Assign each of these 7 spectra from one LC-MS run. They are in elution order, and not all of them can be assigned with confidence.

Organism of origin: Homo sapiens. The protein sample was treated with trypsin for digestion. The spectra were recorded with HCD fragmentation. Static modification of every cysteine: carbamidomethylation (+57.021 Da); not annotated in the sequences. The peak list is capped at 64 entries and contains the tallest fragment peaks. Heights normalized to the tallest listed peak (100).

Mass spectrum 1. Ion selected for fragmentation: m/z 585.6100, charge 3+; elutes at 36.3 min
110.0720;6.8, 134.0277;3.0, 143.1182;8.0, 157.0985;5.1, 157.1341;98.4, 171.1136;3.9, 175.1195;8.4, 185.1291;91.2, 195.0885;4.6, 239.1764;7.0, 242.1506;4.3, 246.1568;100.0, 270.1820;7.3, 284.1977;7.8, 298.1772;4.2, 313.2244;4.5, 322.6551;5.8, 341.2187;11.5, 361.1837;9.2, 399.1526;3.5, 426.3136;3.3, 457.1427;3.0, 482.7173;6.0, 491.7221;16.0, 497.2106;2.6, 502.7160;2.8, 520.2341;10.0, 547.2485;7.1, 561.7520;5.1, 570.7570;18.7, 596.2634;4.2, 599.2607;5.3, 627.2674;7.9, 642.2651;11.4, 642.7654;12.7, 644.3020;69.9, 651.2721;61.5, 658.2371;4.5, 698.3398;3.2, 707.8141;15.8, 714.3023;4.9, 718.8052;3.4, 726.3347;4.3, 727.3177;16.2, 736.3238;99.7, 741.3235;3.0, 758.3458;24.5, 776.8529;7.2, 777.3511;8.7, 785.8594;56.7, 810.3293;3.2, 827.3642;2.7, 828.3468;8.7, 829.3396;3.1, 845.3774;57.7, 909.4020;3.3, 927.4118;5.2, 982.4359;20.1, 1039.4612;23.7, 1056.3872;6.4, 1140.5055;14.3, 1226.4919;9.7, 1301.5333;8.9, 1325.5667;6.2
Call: ALVGICTGHSNPGEDAR as its M+1 isotope
Assignment confidence: 0.90
Assignments:
| m/z | ion |
|---|---|
| 110.07 | imm. H |
| 143.12 | int. GI-CO |
| 157.10 | int. VG |
| 157.13 | a2+ |
| 171.11 | int. GI |
| 175.12 | y1+ |
| 185.13 | b2+ |
| 195.09 | int. GH |
| 246.16 | y2+ |
| 270.18 | int. LVG |
| 284.20 | b3+ |
| 313.22 | a4+ |
| 322.66 | y6++ |
| 341.22 | b4+ |
| 361.18 | y3+ |
| 399.15 | int. PGED |
| 482.72 | y9-H2O++ |
| 491.72 | y9++ |
| 520.23 | y10++ |
| 547.25 | y5+ |
| 561.75 | y11-H2O++ |
| 570.76 | y11++ |
| 642.27 | y12-NH3++ |
| 642.77 | y12-NH3++ isotope |
| 644.30 | y6+ |
| 727.32 | y14-NH3++ |
| 741.32 | y7-NH3+ |
| 758.35 | y7+ |
| 776.85 | y15-NH3++ |
| 777.35 | y15-NH3++ isotope |
| 827.36 | y8-H2O+ |
| 828.35 | y8-NH3+ |
| 845.38 | y8+ |
| 982.44 | y9+ |
| 1039.46 | y10+ |
| 1140.51 | y11+ |

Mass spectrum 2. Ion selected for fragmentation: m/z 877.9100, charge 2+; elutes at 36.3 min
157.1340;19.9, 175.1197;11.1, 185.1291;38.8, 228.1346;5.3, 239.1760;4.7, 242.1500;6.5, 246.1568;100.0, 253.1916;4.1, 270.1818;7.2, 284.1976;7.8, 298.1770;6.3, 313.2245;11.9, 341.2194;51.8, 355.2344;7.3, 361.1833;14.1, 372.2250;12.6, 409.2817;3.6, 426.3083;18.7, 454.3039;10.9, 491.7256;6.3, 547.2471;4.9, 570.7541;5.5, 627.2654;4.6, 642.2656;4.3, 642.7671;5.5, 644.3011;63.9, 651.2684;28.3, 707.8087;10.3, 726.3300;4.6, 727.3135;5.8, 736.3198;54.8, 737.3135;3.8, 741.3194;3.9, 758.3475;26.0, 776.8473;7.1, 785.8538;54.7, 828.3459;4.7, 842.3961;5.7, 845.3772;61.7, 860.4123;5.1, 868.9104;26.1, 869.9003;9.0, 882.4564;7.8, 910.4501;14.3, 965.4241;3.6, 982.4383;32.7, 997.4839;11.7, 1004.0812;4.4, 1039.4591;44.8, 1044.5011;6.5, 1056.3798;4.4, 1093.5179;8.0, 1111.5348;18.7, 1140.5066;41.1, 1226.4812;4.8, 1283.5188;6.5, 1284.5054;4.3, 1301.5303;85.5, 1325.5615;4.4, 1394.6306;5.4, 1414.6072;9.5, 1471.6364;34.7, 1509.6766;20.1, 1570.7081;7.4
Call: ALVGICTGHSN[Deamidated]PGEDAR
Assignment confidence: 0.99
Assignments:
| m/z | ion |
|---|---|
| 157.13 | a2+ |
| 175.12 | y1+ |
| 185.13 | b2+ |
| 246.16 | y2+ |
| 270.18 | int. LVG |
| 284.20 | b3+ |
| 313.22 | a4+ |
| 341.22 | b4+ |
| 361.18 | y3+ |
| 426.31 | a5+ |
| 454.30 | b5+ |
| 547.25 | y5+ |
| 642.27 | y12-H2O++ |
| 642.77 | y12-H2O++ isotope |
| 644.30 | y6+ |
| 651.27 | y12++ |
| 707.81 | y13++ |
| 727.31 | y14-H2O++ |
| 736.32 | y14++ |
| 741.32 | y7-H2O+ |
| 776.85 | y15-H2O++ |
| 785.85 | y15++ |
| 828.35 | y8-H2O+ |
| 842.40 | y16++ |
| 868.91 | precursor-H2O++ |
| 965.42 | y9-H2O+ |
| 1093.52 | b11-H2O+ |
| 1111.53 | b11+ |
| 1283.52 | y12-H2O+ |
| 1284.51 | y12-NH3+ |
| 1301.53 | y12+ |
| 1394.63 | b14+ |
| 1414.61 | y13+ |
| 1471.64 | y14+ |
| 1509.68 | b15+ |
| 1570.71 | y15+ |

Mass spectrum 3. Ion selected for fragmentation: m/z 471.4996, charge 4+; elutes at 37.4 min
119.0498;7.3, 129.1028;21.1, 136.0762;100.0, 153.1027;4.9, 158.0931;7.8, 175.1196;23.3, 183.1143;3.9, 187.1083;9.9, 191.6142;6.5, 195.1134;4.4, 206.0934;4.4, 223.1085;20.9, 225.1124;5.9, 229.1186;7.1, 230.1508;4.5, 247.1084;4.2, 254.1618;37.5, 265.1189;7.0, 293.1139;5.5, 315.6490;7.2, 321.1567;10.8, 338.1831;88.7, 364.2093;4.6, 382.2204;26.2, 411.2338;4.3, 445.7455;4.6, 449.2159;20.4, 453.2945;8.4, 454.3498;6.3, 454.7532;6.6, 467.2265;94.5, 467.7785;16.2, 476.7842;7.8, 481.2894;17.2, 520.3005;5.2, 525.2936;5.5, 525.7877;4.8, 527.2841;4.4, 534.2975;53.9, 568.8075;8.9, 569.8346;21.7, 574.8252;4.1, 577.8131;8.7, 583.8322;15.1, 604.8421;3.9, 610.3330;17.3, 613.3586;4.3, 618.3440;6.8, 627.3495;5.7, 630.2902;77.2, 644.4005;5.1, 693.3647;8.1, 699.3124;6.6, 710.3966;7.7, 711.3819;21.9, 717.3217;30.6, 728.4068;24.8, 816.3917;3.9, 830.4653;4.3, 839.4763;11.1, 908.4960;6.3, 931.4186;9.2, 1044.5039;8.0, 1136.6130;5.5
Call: RPQVETKIDVSYEYR
Assignment confidence: 0.99
Assignments:
| m/z | ion |
|---|---|
| 136.08 | imm. Y |
| 158.09 | y1-NH3+ |
| 175.12 | y1+ |
| 187.11 | int. VS |
| 191.61 | b3++ |
| 225.11 | y3-H2O++ |
| 229.12 | int. VE |
| 230.15 | int. TK |
| 254.16 | b2+ |
| 265.12 | int. YE-CO |
| 293.11 | int. YE |
| 315.65 | y4++ |
| 321.16 | y2-NH3+ |
| 338.18 | y2+ |
| 364.21 | b3-H2O+ |
| 382.22 | b3+ |
| 411.23 | b7-H2O++ |
| 449.22 | y3-H2O+ |
| 453.29 | a4+ |
| 467.23 | y3+ |
| 467.78 | b8-H2O++ |
| 476.78 | b8++ |
| 481.29 | b4+ |
| 525.29 | b9-H2O++ |
| 525.79 | b9-NH3++ |
| 534.30 | b9++ |
| 574.83 | b10-H2O++ |
| 583.83 | b10++ |
| 610.33 | b5+ |
| 618.34 | b11-H2O++ |
| 627.35 | b11++ |
| 630.29 | y4+ |
| 693.36 | b6-H2O+ |
| 699.31 | y5-H2O+ |
| 711.38 | b6+ |
| 717.32 | y5+ |
| 816.39 | y6+ |
| 839.48 | b7+ |
| 931.42 | y7+ |
| 1044.50 | y8+ |

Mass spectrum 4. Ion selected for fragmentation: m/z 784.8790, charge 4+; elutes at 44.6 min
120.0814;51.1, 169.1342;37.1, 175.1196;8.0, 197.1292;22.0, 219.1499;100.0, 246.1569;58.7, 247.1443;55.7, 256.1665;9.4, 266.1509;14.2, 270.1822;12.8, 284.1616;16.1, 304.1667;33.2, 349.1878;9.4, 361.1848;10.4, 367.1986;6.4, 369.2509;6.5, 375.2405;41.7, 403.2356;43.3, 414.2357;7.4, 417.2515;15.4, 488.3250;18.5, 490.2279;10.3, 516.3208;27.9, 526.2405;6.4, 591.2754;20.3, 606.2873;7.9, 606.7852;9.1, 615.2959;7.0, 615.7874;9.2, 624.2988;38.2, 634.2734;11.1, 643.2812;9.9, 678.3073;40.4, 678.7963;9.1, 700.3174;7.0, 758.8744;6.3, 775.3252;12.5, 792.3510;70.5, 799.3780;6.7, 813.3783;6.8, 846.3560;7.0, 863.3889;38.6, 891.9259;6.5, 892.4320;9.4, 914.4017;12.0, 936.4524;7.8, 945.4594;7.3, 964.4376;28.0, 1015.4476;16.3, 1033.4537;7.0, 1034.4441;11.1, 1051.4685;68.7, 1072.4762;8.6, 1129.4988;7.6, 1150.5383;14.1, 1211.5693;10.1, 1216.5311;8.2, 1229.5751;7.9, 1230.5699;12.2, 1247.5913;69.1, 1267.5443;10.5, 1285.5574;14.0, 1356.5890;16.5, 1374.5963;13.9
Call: FVGVIPQYHSSVN[Deamidated]SAGSSAPVSTANSTEDAR
Assignment confidence: 0.65
Other contenders: FVGVIPQ[Deamidated]YHSSVNSAGSSAPVSTANSTEDAR 0.35
The site of the modification is ambiguous.
Assignments for the leading candidate:
| m/z | ion |
|---|---|
| 120.08 | imm. F |
| 169.13 | int. PV-CO |
| 175.12 | y1+ |
| 197.13 | int. PV |
| 219.15 | a2+ |
| 246.16 | y2+ |
| 247.14 | b2+ |
| 256.17 | int. VGV |
| 266.15 | int. PVS-H2O |
| 270.18 | int. GVI |
| 284.16 | int. PVS |
| 304.17 | b3+ |
| 361.18 | y3+ |
| 369.25 | int. VGVI |
| 375.24 | a4+ |
| 403.24 | b4+ |
| 488.33 | a5+ |
| 490.23 | y4+ |
| 516.32 | b5+ |
| 526.24 | y10++ |
| 591.28 | y5+ |
| 615.30 | y12-H2O++ |
| 615.79 | y12-NH3++ |
| 624.30 | y12++ |
| 678.31 | y6+ |
| 758.87 | b14++ |
| 775.33 | y7-NH3+ |
| 792.35 | y7+ |
| 846.36 | y8-NH3+ |
| 863.39 | y8+ |
| 936.45 | b19-H2O++ |
| 945.46 | b19++ |
| 964.44 | y9+ |
| 1033.45 | y10-H2O+ |
| 1034.44 | y10-NH3+ |
| 1051.47 | y10+ |
| 1150.54 | y11+ |
| 1229.58 | y12-H2O+ |
| 1230.57 | y12-NH3+ |
| 1247.59 | y12+ |

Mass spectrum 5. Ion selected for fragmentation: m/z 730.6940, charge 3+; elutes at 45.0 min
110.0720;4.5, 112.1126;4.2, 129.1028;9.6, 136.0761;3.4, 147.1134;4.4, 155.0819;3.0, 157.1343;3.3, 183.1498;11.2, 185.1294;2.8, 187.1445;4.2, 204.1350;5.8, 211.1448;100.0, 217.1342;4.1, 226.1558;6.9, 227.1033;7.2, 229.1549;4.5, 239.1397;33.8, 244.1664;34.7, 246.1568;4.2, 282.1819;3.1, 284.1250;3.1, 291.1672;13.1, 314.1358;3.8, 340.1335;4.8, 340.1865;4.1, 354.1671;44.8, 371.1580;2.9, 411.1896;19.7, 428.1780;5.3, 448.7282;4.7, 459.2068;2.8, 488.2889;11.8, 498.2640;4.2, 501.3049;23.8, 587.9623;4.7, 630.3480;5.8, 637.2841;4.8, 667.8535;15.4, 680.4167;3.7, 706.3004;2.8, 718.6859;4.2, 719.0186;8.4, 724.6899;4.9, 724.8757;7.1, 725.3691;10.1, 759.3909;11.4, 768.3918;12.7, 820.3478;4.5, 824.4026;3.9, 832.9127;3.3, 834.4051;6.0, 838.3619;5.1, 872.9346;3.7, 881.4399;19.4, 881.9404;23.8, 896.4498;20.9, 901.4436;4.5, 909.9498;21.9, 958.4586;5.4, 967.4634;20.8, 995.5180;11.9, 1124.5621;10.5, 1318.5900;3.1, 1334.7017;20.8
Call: [Acetyl]-TLDGPESNPLEVHEEPLSGK
Assignment confidence: 0.99
Assignments:
| m/z | ion |
|---|---|
| 110.07 | imm. H |
| 129.10 | y1-H2O+ |
| 147.11 | y1+ |
| 155.08 | int. GP |
| 183.15 | int. PL-CO |
| 204.14 | y2+ |
| 211.14 | int. PL |
| 227.10 | int. PE |
| 229.15 | a2+ |
| 239.14 | b2-H2O+ |
| 284.13 | int. GPE |
| 291.17 | y3+ |
| 314.14 | int. PES |
| 340.19 | int. PLE |
| 354.17 | b3-H2O+ |
| 371.16 | int. GPES |
| 411.19 | b4-H2O+ |
| 428.18 | int. PESN |
| 448.73 | y8++ |
| 498.26 | y9++ |
| 501.30 | y5+ |
| 630.35 | y6+ |
| 637.28 | b6-H2O+ |
| 667.85 | y12++ |
| 724.69 | precursor-H2O+++ |
| 724.88 | y13++ |
| 759.39 | y7+ |
| 768.39 | y14++ |
| 824.40 | y15-NH3++ |
| 832.91 | y15++ |
| 838.36 | b8-H2O+ |
| 881.44 | y16++ |
| 881.94 | y16++ isotope |
| 896.45 | y8+ |
| 901.44 | y17-NH3++ |
| 909.95 | y17++ |
| 958.46 | y18-H2O++ |
| 967.46 | y18++ |
| 995.52 | y9+ |
| 1124.56 | y10+ |
| 1334.70 | y12+ |

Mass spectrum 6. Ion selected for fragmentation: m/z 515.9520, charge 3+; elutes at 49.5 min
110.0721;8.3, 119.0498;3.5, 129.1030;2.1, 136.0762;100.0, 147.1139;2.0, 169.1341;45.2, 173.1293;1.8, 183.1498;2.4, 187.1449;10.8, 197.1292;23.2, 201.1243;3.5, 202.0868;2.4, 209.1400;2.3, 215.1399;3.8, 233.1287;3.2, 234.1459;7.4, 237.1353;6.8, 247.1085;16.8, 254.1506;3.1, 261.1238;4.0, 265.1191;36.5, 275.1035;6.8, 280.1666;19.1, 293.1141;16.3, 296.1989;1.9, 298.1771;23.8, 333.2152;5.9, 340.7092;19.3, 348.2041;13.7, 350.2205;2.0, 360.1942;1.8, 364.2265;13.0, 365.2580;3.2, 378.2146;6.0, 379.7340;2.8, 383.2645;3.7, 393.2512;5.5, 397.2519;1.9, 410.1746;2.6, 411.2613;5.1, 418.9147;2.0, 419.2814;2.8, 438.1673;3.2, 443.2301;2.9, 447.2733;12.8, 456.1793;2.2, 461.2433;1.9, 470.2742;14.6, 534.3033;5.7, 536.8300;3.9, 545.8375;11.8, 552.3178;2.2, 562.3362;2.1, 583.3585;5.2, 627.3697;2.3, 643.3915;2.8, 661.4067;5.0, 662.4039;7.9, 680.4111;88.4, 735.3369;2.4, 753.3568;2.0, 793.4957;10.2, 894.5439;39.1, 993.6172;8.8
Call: Q[Deamidated]YYPVTIPLHVSK
Assignment confidence: 0.99
Assignments:
| m/z | ion |
|---|---|
| 110.07 | imm. H |
| 129.10 | y1-H2O+ |
| 136.08 | imm. Y |
| 147.11 | y1+ |
| 169.13 | int. PV-CO |
| 173.13 | int. VT-CO |
| 187.14 | int. TI-CO |
| 197.13 | int. PV |
| 201.12 | int. VT |
| 209.14 | int. HV-CO |
| 215.14 | int. TI |
| 233.13 | int. YP-CO |
| 234.15 | y2+ |
| 237.14 | int. HV |
| 261.12 | int. YP |
| 265.12 | a2+ |
| 275.10 | b2-H2O+ |
| 280.17 | int. PVT-H2O |
| 293.11 | b2+ |
| 298.18 | int. PVT |
| 333.22 | y3+ |
| 340.71 | y6++ |
| 348.20 | int. PLH |
| 350.22 | int. LHV |
| 360.19 | int. YPV |
| 364.23 | y10+++ |
| 397.25 | y7++ |
| 411.26 | int. PVTI |
| 438.17 | b3-H2O+ |
| 447.27 | int. PLHV |
| 456.18 | b3+ |
| 461.24 | int. YPVT |
| 470.27 | y4+ |
| 534.30 | int. PLHVS |
| 536.83 | y10-H2O++ |
| 545.84 | y10++ |
| 583.36 | y5+ |
| 627.37 | y11++ |
| 662.40 | y6-H2O+ |
| 680.41 | y6+ |
| 735.34 | b6-H2O+ |
| 793.50 | y7+ |
| 894.54 | y8+ |
| 993.62 | y9+ |

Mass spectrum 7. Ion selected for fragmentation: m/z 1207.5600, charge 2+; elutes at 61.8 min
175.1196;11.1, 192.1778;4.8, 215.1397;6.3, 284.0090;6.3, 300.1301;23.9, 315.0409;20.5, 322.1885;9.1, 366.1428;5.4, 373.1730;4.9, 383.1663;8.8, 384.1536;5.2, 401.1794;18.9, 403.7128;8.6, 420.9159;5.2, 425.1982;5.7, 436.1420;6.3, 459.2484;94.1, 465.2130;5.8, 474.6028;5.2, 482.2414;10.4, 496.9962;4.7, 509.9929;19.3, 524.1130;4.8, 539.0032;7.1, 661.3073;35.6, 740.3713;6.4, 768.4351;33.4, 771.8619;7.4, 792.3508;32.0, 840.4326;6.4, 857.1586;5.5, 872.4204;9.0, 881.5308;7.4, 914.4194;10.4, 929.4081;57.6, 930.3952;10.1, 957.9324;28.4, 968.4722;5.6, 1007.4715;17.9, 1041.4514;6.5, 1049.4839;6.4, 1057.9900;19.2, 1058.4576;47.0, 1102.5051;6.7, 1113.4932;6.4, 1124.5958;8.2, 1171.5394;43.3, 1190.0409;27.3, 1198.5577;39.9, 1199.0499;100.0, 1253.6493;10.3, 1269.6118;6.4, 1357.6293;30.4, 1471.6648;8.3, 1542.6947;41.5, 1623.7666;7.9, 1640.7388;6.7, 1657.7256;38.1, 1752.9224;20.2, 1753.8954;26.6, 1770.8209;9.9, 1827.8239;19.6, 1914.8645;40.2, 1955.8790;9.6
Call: NGQTVSGLDANWLEHMSDHFR
Assignment confidence: 0.99
Assignments:
| m/z | ion |
|---|---|
| 175.12 | y1+ |
| 300.13 | b3+ |
| 322.19 | y2+ |
| 373.17 | int. SGLD |
| 383.17 | b4-H2O+ |
| 384.15 | b4-NH3+ |
| 401.18 | b4+ |
| 459.25 | y3+ |
| 482.24 | b5-H2O+ |
| 661.31 | y5+ |
| 740.37 | b8-NH3+ |
| 771.86 | y12++ |
| 792.35 | y6+ |
| 872.42 | b9+ |
| 914.42 | y15++ |
| 929.41 | y7+ |
| 957.93 | y16++ |
| 1007.47 | y17++ |
| 1049.48 | y18-NH3++ |
| 1057.99 | y18++ |
| 1058.46 | y8+ |
| 1171.54 | y9+ |
| 1198.56 | precursor-H2O++ |
| 1199.05 | precursor-NH3++ |
| 1357.63 | y10+ |
| 1471.66 | y11+ |
| 1542.69 | y12+ |
| 1657.73 | y13+ |
| 1770.82 | y14+ |
| 1827.82 | y15+ |
| 1914.86 | y16+ |
| 1955.88 | b18+ |